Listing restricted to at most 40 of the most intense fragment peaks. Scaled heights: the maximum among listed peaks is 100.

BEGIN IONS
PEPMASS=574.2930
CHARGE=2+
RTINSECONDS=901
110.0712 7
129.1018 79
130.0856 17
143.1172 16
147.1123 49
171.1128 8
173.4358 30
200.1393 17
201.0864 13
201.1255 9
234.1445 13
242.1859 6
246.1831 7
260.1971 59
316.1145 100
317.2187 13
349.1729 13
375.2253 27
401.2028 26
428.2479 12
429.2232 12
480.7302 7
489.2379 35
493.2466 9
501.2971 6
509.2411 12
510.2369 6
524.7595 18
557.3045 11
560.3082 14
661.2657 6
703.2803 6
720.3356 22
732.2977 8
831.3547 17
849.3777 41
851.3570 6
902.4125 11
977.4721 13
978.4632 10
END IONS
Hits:
1) VAKEC(cam)GADAVK	99%
Molecular formula: C47H82N14O17S | Backbone bonds with an ion: 8 of 10 | Protein's organism: Fusobacterium nucleatum | Order not fixed by the main ion series: G6-D8
Fragment assignments: y1-H2O at 129.1018; y1-NH3 at 130.0856; a2 at 143.1172; y1 at 147.1123; b2 at 171.1128; y2 at 246.1831; y3 at 317.2187; b4 at 428.2479; y9-NH3++ at 480.7302; y9++ at 489.2379; y10++ at 524.7595; y6 at 560.3082; y7 at 720.3356; b8 at 831.3547; y8 at 849.3777; b9 at 902.4125; y9 at 977.4721

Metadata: Taxonomy: Fusobacterium nucleatum subsp. nucleatum ATCC 23726. Experimental condition: strain: ATCC 23726. Digest: trypsin. Data were collected with HCD fragmentation on Orbitrap Fusion.